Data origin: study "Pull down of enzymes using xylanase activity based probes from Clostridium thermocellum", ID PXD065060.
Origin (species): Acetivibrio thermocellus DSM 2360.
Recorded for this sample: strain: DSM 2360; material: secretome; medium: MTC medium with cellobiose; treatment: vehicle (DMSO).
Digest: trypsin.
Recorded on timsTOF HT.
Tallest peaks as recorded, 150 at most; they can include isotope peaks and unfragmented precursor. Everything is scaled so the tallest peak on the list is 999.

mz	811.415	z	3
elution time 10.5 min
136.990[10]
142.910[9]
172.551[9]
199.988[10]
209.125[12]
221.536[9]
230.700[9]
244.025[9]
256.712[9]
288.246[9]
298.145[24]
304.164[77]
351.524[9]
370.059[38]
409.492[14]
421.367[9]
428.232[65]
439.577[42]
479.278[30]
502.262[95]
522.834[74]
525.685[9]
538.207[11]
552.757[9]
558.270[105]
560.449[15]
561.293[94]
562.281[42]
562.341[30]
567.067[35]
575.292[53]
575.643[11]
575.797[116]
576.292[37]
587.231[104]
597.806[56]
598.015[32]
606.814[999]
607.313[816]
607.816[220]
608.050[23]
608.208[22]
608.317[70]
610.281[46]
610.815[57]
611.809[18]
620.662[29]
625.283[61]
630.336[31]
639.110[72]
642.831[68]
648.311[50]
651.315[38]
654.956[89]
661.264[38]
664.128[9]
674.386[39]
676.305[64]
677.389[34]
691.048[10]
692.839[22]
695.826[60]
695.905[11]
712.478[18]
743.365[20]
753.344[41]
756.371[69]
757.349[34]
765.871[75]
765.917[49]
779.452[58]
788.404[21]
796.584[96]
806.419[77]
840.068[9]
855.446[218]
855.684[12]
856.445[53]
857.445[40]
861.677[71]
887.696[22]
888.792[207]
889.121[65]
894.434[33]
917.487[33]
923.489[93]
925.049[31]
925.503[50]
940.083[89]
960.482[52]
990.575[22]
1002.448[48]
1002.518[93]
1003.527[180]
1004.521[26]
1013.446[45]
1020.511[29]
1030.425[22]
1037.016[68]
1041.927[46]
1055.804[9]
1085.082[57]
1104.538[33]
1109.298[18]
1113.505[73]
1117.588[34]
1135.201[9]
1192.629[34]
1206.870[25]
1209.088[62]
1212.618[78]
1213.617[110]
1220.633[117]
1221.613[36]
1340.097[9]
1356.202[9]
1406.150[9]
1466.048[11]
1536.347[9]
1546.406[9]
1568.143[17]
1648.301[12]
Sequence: VPEDTTVLFFAPPTQDLSVAER
Match confidence: 90%
Could also be: none found
PTMs: none
Molecular formula: C110H170N26O36
Calculated mass: 2431.2271 Da
Matched intensity: 44%
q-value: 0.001
Source protein: ABC-type uncharacterized transport system (Cthe_2708, A3DIX8)
Protein positions: 218-239
Neutral mass: 2431.223 Da
Peak identities:
304.164	y2
561.293	y5
597.806	y11-H2O^2
606.814	y11^2
607.313	y11^2 iso1
607.816	y11^2 iso2
608.317	y11^2 iso3
625.283	b6-H2O
674.386	y6
855.446	b8
856.445	b8 iso1
857.445	b8 iso2
917.487	y8
1002.518	b9
1192.629	a11
1212.618	y11
1213.617	y11 iso1
1220.633	b11